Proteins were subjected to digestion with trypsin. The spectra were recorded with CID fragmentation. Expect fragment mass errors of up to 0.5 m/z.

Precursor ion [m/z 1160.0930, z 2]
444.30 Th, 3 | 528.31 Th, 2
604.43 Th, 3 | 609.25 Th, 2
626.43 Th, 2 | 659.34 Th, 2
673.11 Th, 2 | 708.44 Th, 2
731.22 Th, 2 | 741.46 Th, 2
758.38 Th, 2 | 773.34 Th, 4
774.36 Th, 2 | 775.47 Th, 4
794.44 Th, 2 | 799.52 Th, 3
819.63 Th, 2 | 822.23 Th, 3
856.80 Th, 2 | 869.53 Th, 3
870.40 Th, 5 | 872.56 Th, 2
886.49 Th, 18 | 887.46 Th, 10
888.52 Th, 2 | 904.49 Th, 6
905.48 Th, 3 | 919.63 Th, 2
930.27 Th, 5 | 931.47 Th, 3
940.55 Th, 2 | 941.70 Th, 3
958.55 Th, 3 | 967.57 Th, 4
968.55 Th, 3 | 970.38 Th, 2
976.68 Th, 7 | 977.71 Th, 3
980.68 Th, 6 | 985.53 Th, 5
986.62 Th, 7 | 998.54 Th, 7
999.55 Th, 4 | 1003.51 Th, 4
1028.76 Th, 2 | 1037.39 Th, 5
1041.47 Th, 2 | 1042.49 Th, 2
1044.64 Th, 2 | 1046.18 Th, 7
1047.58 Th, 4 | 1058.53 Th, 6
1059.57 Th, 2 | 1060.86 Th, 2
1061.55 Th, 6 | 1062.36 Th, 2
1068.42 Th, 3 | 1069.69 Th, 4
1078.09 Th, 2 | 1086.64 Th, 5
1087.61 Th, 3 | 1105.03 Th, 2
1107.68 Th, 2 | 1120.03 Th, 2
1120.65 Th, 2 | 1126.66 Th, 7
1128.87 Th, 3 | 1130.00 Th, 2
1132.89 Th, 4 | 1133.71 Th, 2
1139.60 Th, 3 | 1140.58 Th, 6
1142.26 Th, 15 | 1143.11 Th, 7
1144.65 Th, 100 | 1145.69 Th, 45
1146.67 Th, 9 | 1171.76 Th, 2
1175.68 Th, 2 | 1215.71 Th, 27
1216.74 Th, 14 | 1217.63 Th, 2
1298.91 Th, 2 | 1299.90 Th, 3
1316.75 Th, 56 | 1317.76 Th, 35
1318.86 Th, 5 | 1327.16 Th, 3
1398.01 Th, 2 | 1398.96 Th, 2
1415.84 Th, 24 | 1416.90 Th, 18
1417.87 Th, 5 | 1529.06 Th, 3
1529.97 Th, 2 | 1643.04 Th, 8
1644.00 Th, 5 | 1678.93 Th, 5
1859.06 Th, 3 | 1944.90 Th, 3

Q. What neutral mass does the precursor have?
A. It is 2318.171 Da, since (m/z − 1.00728) × 2 gives that value.

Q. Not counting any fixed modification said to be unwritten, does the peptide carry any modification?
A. None.

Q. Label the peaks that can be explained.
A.
y11: 1144.65
y13: 1316.75
y11 M+1: 1145.69
y13 M+1: 1317.76
y12: 1215.71
y14: 1415.84
b8-H2O: 886.49
y14 M+1: 1416.90
y12 M+1: 1216.74
y16: 1643.04
y9: 976.68
y11-H2O: 1126.66
y20^2: 1046.18
b9-NH3: 986.62
y19^2: 980.68
b8: 904.49
b9-H2O: 985.53
y16 M+1: 1644.00
b7-H2O: 773.34
b9: 1003.51
y10: 1047.58
y9 M+1: 977.71
y15: 1529.06
b8 M+1: 905.48
y5: 604.43
y9-H2O: 958.55
y18: 1859.06
y15 M+1: 1529.97
y14^2: 708.44
b6-H2O: 659.34
b11: 1175.68
y8: 919.63

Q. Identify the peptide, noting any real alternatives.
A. EVMTSENLVTAPAGTTLEEAKK, probability 0.99

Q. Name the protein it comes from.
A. Inosine-5'-monophosphate dehydrogenase (guaB, A0A1M6F4A8, Butyrivibrio fibrisolvens), residues 150 to 171.

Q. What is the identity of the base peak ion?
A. The ion y11 accounts for m/z 1144.65: the last 11 residues (PAGTTLEEAKK), charge 1+.